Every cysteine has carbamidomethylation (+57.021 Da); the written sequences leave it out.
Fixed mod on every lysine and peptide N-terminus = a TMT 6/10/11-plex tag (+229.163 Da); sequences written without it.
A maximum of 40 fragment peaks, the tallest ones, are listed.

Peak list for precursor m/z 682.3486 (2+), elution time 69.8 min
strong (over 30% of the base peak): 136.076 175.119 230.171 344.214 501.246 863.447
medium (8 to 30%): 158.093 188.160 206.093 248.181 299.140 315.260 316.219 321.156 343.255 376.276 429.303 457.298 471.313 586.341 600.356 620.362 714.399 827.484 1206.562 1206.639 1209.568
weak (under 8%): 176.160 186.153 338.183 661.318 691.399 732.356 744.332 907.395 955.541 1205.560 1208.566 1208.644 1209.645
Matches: {"NLYAGDYYR": 0.99}
Chemical formula: C60[13C]4H91N14[15N]O18
Theoretical neutral mass: 1362.6771 Da
Precursor mass error: +4.1 ppm
Species: Mus musculus
Peak assignments: 136.08 is imm. Y; 158.09 is y1-NH3+; 175.12 is y1+; 230.17 is whole tag; 316.22 is a1+; 321.16 is y2-NH3+; 338.18 is y2+; 344.21 is b1+; 429.30 is a2+; 457.30 is b2+; 501.25 is y3+; 620.36 is b3+; 691.40 is b4+; 744.33 is y6+; 863.45 is b6+; 907.40 is y7+

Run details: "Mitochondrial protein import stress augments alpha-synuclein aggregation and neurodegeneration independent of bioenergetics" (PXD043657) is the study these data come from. The sample was sourced from Mus musculus. The sample: material: spinal cord, Triton X-100 insoluble fraction; extract: 0.5% Triton X-100 insoluble fraction. For digestion, trypsin was used. Tandem mass spectra were obtained on Orbitrap Fusion Lumos.